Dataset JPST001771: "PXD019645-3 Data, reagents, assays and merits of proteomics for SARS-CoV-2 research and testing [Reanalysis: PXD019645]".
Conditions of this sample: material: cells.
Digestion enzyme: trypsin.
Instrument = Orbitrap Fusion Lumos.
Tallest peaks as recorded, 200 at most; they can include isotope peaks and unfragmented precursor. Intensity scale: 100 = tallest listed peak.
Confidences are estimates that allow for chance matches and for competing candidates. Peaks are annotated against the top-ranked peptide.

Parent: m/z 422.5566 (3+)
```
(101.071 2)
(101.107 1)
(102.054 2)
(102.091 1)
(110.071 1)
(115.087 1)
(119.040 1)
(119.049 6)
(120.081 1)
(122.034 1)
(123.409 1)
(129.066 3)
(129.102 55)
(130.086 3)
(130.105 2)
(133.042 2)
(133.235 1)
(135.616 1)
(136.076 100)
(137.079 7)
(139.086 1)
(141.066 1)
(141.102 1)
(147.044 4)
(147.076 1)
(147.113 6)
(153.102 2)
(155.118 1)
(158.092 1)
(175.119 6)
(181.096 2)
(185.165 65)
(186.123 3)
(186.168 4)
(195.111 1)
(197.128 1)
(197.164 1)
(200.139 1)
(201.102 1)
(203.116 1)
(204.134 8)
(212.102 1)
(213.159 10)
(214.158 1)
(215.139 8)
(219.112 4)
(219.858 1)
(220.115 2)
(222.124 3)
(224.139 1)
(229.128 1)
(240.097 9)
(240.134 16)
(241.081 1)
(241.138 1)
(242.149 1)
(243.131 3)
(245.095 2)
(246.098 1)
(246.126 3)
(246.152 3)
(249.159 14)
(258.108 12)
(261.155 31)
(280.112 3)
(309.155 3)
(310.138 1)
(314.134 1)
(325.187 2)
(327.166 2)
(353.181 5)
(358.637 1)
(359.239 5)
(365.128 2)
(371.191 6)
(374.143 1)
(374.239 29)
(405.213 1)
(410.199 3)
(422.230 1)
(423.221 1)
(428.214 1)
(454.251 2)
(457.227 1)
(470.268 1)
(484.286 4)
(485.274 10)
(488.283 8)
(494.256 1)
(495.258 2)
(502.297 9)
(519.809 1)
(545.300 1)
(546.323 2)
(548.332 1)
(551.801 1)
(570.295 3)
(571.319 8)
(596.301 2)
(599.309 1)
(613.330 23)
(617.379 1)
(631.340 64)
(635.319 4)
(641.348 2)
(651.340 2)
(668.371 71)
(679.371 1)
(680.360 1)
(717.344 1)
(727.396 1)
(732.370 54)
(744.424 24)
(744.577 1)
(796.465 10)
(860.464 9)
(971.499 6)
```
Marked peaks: [(175.119, "y1"), (246.152, "y2"), (359.239, "y3"), (488.283, "y4"), (635.319, "y5"), (732.370, "y6"), (860.464, "y7"), (495.258, "y8 2+"), (551.801, "y9 2+"), (631.340, "b5"), (158.092, "y1-NH3"), (229.128, "y2-NH3"), (470.268, "y4-H2O"), (571.319, "y5-CH4SO"), (309.155, "y5-H2O 2+"), (668.371, "y6-CH4SO"), (796.465, "y7-CH4SO"), (971.499, "y8-H2O"), (613.330, "b5-H2O"), (249.159, "a2"), (101.107, "imm. K"), (102.054, "imm. E"), (136.076, "imm. Y"), (137.079, "imm. Y iso1")]
Sequence: YLEKPM[+15.9949]EIAR, probability 0.99
PTMs: oxidation on M6 | Formula: C56H92N14O17S | Error: -0.5 ppm | Intensity explained: 49% | Bonds covered: 9 of 9 | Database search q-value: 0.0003 | Measured neutral mass: 1264.648 Da | Order not fixed by the main ion series: none